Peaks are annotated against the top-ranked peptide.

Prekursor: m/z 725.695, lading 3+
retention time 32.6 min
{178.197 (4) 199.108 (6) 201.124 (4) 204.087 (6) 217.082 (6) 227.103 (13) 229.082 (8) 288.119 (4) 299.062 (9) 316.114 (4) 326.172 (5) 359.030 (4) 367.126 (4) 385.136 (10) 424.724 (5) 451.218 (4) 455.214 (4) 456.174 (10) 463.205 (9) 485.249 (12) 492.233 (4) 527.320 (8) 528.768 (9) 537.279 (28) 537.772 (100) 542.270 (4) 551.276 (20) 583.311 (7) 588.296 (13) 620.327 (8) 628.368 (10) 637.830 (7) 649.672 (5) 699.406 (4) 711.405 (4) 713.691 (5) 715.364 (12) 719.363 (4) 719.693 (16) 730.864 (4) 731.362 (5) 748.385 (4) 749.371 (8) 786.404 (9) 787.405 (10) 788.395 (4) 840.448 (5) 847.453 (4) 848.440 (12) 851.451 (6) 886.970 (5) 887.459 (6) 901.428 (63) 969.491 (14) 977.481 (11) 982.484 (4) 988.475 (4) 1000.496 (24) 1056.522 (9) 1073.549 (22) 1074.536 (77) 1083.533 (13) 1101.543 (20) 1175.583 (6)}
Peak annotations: y4 (492.233); y5 +K (620.327); y6 +E (749.371); y7 +V (848.440); y7++ (424.724); y8 +E (977.481); y9 +P (1074.536); y9++ (537.772); y10 +T (1175.583); y10++ (588.296); y11++ +V (637.830); y13++ +AD (730.864); y14++ +I (787.405); y15++ +K (851.451); y16++ +A (886.970); y18+++ +SS (649.672); b2 +[Acetyl]-AD (229.082); b3 +S (316.114); b7 (715.364); b8 +A (786.404); b9 +D (901.428); b9++ (451.218); b10 +V (1000.496); b11 +T (1101.543); b11++ (551.276); y2-H2O (217.082); y6-H2O (731.362); y9-H2O (1056.522); y9-H2O++ (528.768); b4-H2O (385.136); b5-H2O (456.174); b10-H2O (982.484); b11-H2O (1083.533); b11-H2O++ (542.270); a3 (288.119); a11 (1073.549); p-H2O+++ (719.693); int TP (199.108); int VT (201.124); int PE (227.103); int PEV (326.172); int PEVE (455.214); int PEVEK (583.311); int PEVEKK (711.405)
Potential peptides:
1) [Acetyl]-ADSSAKIADVTPEVEKKEES (prob. 0.99)
Calculated monoisotopic mass: 2174.0590 Da
Bond coverage: 15 of 19
Protein: Uncharacterized protein (LOC112275815, A9SVQ5)
Protein positions: 2-21
Protein's organism: Physcomitrium patens
Neutral mass: 2174.063 Da

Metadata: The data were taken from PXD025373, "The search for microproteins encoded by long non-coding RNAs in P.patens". Source organism: Physcomitrium patens. Recorded for this sample: material: gametophore; extract: endogenous peptides. No protease was used to prepare these peptides. These are HCD spectra acquired on Q Exactive HF.